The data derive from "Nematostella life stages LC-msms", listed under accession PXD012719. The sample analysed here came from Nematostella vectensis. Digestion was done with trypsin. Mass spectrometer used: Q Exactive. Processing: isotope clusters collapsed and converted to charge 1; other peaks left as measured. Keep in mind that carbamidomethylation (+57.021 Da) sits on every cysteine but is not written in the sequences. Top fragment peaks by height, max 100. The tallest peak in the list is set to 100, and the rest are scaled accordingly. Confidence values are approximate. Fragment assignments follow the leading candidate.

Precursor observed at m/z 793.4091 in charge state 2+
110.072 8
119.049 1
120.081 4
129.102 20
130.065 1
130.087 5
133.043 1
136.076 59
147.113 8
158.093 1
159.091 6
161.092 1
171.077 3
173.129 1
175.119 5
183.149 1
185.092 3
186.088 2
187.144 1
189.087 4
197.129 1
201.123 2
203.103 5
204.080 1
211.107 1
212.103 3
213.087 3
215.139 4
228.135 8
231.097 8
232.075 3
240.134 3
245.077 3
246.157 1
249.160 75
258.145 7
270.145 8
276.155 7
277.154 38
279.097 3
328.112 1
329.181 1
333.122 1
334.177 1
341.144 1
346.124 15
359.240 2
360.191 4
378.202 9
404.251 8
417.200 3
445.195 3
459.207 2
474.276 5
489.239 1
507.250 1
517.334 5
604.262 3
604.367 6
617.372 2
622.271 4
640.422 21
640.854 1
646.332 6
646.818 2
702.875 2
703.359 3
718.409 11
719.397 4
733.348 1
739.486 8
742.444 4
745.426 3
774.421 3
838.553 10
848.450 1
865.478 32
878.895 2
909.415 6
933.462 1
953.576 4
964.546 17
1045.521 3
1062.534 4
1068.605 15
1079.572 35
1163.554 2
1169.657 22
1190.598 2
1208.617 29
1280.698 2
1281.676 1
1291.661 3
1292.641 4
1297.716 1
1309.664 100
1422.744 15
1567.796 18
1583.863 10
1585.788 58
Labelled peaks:
* 147.113 = y1
* 276.155 = y2
* 404.251 = y3
* 517.334 = y4
* 604.367 = y5
* 718.409 = y6
* 865.478 = y7
* 964.546 = y8
* 1079.572 = y9
* 1208.617 = y10
* 1309.664 = y11
* 1422.744 = y12
* 277.154 = b2
* 378.202 = b3
* 507.250 = b4
* 622.271 = b5
* 129.102 = y1-H2O
* 130.087 = y1-NH3
* 258.145 = y2-H2O
* 848.450 = y7-NH3
* 1190.598 = y10-H2O
* 1291.661 = y11-H2O
* 646.332 = y11-H2O^2
* 702.875 = y12-H2O^2
* 703.359 = y12-NH3^2
* 360.191 = b3-H2O
* 489.239 = b4-H2O
* 604.262 = b5-H2O
* 1292.641 = b11-H2O
* 249.160 = a2
* 173.129 = internal-SL-CO
* 187.144 = internal-LT-CO
* 197.129 = internal-LT-H2O
* 201.123 = internal-SL
* 203.103 = internal-TE-CO
* 213.087 = internal-TE-H2O
* 215.139 = internal-LT
* 231.097 = internal-TE
* 245.077 = internal-ED
* 328.112 = internal-TED-H2O
* 346.124 = internal-TED
* 445.195 = internal-TEDV
* 459.207 = internal-LTED
* 120.081 = imm F
* 136.076 = imm Y
Call: YLTEDVFNSLKEK
Confidence in the match: 99%
Modified residues: none | Molecular formula: C72H112N16O24 | Share of listed intensity explained: 66% | Bond coverage: 12 of 12 | Measured neutral mass: 1584.804 Da | Order not shown by the fragments: none